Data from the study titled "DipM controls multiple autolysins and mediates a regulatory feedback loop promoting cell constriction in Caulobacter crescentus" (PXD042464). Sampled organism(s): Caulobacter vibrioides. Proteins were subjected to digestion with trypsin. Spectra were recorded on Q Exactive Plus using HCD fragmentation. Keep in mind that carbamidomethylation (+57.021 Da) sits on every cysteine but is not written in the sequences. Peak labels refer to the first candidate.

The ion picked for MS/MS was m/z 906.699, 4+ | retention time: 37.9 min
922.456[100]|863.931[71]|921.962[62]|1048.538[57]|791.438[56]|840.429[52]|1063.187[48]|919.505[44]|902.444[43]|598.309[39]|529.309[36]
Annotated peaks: 529.309: y4 | 791.438: y6 | 919.505: y7 | 1048.538: y8 | 598.309: y9(2+) | 840.429: b17(2+) | 921.962: b18(2+) | 902.444: b25(3+) | 922.456: b18(2+) isotope
Top hit: TAHKNGTTLREEAVGGGYLTNEEFEQYVRPEK
P(correct): 0.60